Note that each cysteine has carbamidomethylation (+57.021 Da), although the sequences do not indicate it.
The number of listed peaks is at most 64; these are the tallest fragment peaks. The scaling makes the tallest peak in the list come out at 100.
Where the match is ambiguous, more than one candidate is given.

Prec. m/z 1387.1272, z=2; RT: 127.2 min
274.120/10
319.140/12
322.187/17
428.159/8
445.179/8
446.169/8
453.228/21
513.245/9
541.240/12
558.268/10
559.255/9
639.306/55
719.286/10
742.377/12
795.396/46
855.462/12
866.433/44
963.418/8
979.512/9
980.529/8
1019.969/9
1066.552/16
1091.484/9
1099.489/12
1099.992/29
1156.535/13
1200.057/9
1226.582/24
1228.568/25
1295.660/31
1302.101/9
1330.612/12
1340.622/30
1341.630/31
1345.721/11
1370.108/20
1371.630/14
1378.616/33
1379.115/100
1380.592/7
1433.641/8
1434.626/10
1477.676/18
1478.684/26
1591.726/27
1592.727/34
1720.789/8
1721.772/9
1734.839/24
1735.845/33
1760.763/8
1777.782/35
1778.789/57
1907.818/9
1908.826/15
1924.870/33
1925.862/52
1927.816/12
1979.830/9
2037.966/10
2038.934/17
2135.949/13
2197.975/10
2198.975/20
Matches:
1. NGFGSICIFGENHNCSIAGVWMFR [very high]
Modifications: only the fixed ones
Elemental formula: C122H177N35O34S3
Monoisotopic mass: 2772.2359 Da
Error: +1.4 ppm
Intensity explained: 69%
Bond coverage: 15 of 23
Neutral mass: 2772.240 Da
Peaks accounted for: 322.187 y2, 453.228 y3, 639.306 y4, 795.396 y6, 866.433 y7, 979.512 y8, 1066.552 y9, 1226.582 y10, 1340.622 y11, 1477.676 y12, 1591.726 y13, 1777.782 y15, 1924.870 y16, 2197.975 y18, 1099.489 y18 2+, 319.140 b3, 1907.818 b17, 1760.763 y15-NH3, 445.179 b5-H2O, 446.169 b5-NH3, 558.268 b6-H2O, 559.255 b6-NH3, 719.286 b7-NH3, 1378.616 p-NH3 2+, 274.120 int IC, 1099.992 y18 2+ 13C, 1341.630 y11 13C, 1379.115 p-NH3 2+ 13C, 1478.684 y12 13C, 1592.727 y13 13C, 1778.789 y15 13C, 1908.826 b17 13C, 1925.862 y16 13C, 2198.975 y18 13C

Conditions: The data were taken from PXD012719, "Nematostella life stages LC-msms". Derived from Nematostella vectensis. Peptides were generated by digestion with trypsin. Spectra were recorded on Q Exactive using HCD fragmentation.